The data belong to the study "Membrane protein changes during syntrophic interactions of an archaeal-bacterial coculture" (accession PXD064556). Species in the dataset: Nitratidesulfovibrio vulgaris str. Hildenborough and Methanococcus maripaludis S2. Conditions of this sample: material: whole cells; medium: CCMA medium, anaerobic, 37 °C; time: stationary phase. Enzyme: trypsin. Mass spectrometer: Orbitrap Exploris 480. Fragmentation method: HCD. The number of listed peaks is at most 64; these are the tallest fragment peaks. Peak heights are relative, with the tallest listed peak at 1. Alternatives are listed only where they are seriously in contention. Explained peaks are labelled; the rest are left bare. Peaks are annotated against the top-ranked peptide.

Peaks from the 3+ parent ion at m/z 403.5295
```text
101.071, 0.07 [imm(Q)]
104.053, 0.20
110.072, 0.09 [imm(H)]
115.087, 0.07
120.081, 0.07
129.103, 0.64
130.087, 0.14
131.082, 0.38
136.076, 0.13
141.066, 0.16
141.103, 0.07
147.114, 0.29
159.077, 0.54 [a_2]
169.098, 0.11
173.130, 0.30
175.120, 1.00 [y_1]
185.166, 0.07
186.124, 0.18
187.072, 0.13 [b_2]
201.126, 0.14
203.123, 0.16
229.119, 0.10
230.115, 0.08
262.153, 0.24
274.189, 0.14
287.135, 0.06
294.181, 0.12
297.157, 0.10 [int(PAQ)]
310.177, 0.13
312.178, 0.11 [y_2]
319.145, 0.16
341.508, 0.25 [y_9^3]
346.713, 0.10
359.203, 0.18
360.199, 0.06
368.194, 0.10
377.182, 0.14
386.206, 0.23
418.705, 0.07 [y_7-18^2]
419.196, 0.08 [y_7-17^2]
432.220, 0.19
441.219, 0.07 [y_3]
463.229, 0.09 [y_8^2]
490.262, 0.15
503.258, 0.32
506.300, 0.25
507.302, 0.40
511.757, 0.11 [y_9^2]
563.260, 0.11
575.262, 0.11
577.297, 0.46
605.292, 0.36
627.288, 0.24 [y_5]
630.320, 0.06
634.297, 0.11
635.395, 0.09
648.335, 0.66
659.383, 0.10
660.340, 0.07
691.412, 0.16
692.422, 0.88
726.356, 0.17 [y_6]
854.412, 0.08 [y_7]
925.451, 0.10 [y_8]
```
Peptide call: ADPAQVGEEHR
Conf.: confident, 99%
Alternatives: nothing close
PTMs: none
Monoisotopic mass: 1207.5582 Da
Error: +7.0 ppm
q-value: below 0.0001
Source protein: Exodeoxyribonuclease III (xth, Q726D2)
Protein's organism: Nitratidesulfovibrio vulgaris
Neutral mass: 1207.567 Da
Residues the ladder does not order: A1-D2, G7-E8